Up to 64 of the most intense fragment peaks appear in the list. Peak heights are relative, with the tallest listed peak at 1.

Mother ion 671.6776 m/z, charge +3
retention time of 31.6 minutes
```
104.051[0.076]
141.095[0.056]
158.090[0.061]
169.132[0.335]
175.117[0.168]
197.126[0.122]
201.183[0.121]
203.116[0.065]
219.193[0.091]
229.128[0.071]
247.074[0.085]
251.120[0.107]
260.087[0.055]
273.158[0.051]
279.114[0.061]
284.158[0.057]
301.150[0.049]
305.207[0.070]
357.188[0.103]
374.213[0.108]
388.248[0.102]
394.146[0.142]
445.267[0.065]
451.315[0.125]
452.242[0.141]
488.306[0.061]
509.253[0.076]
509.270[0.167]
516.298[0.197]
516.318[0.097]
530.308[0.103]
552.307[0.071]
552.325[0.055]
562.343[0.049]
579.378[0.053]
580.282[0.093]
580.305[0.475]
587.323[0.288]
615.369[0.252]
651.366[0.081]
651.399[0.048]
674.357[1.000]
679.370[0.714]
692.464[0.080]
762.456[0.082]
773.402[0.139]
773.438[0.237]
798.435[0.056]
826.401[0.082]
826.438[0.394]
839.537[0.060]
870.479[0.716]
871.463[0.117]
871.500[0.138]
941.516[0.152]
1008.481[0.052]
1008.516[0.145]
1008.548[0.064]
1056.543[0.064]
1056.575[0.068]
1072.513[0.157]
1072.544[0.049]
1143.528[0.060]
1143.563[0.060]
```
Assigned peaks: y1 +R = 175.117; y4 +GAA = 374.213; y6 +GV = 530.308; y7 +G = 587.323; y8 +S = 674.357; y9 +V = 773.438; y10 +P = 870.479; y11 +A = 941.516; y12 +D = 1056.543; b1 +(itraq8)-M(ox) = 452.242; b2 +G = 509.270; b3 +A = 580.305; b4 +V = 679.370; b5 +F = 826.438; b7 +MD = 1072.513; b8 +A = 1143.563; y1-NH3 = 158.090; y2-NH3 = 229.128; y4-NH3 = 357.188; b7-CH4SO = 1008.516; a3 = 552.307; internal PV-CO = 169.132; internal PV = 197.126; internal MD = 247.074; internal FM-CO = 251.120; internal FM = 279.114; internal PVS = 284.158; internal VSGG = 301.150; internal FMD = 394.146; imm. M = 104.051
Suggested sequence: (itraq8)-M(ox)GAVFMDAPVSGGVGAAR - 0.99
Mods: an iTRAQ 8-plex tag on the N-terminus and oxidation on M1
Calculated monoisotopic mass: 2012.0126 Da
Mass error: -0.8 ppm
Bond coverage: 14 of 17
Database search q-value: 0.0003
Taxon: Felis catus
Measured neutral mass: 2012.011 Da
Residues the ladder does not order: G13-V14, G15-A17

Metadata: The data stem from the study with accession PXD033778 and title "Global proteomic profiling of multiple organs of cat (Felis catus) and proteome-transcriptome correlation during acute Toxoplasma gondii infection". In terms of species, the sample is from Felis catus. The sample: time: 7 days post-infection. Enzyme: trypsin. Data acquired on TripleTOF 5600.